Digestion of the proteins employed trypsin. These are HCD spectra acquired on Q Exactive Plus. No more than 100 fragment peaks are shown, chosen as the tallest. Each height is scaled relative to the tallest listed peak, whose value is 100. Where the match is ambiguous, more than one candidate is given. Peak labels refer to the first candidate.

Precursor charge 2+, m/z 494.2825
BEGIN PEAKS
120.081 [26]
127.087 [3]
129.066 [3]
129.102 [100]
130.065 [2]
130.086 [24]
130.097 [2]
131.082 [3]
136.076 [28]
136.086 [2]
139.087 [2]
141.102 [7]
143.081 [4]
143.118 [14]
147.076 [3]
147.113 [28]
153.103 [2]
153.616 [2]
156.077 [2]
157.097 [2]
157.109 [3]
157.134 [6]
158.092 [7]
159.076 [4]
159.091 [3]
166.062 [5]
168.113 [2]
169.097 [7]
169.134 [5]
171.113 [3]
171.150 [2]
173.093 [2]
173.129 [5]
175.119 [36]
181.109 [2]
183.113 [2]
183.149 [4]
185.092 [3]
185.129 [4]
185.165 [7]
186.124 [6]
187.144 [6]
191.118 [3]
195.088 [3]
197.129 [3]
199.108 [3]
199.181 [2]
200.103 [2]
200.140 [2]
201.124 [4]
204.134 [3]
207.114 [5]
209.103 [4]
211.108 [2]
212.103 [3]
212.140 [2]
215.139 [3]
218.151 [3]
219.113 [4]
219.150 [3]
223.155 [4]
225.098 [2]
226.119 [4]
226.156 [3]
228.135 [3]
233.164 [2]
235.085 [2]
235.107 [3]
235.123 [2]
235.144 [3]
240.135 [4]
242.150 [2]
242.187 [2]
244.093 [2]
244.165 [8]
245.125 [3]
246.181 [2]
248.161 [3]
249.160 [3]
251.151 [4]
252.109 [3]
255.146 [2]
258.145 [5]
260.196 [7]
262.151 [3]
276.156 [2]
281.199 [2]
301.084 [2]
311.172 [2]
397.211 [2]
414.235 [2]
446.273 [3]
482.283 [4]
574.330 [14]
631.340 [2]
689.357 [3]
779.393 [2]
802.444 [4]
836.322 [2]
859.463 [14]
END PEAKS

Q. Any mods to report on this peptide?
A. No, there is none to report.

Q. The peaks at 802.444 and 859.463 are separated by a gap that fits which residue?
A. Gap of 57.019 observed, consistent with residue mass 57.021 for glycine (G).

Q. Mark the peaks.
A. 175.119 y1, 262.151 y2, 446.273 y4, 574.330 y5, 689.357 y6, 802.444 y7, 859.463 y8, 186.124 b2, 414.235 b4, 157.109 y1-H2O, 158.092 y1-NH3, 245.125 y2-NH3, 168.113 b2-H2O, 169.097 b2-NH3, 281.199 b3-H2O, 397.211 b4-NH3, 199.108 b4-NH3 2+

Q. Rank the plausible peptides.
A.
  KGLDQAISR [99%]